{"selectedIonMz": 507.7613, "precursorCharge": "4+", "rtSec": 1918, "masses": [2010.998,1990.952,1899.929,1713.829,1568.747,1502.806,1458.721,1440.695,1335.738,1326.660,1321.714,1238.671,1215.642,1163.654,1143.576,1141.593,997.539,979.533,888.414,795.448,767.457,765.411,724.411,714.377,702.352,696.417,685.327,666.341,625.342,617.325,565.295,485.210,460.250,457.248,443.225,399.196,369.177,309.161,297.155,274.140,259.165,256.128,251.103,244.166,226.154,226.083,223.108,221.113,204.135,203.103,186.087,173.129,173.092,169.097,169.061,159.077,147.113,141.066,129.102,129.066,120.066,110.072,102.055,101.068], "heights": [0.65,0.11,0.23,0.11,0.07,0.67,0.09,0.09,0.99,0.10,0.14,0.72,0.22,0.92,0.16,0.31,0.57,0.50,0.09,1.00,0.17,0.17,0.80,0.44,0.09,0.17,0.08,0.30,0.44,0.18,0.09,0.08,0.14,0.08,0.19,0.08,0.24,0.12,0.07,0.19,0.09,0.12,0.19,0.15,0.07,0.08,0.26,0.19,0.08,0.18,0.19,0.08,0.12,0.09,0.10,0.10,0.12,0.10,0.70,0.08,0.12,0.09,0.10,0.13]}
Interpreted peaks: 147.113 -> y1 | 460.250 -> y4 | 702.352 -> y7 | 888.414 -> y9 | 1215.642 -> y12 | 1713.829 -> y17 | 1899.929 -> y19 | 443.225 -> b5 | 685.327 -> b7 | 1326.660 -> b13 | 1440.695 -> b15 | 1568.747 -> b16 | 129.102 -> y1-H2O | 169.097 -> b2-NH3 | 297.155 -> b3-H2O | 102.055 -> immonium E
Sequence: KGEGAQNQAKKGEGGQNQAK (confidence 80%); or KGEGAQNQAKKGEGAQNQGK (confidence 10%)
The fragments do not clearly separate these candidates.
Neutral mass: 2027.016 Da

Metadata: The sample comes from Mus musculus. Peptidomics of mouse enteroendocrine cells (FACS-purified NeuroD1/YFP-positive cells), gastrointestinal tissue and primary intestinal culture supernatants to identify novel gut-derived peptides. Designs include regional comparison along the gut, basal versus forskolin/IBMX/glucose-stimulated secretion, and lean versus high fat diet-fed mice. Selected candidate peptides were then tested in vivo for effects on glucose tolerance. Which protease was used? None; the peptides were measured undigested. MS used: Q Exactive.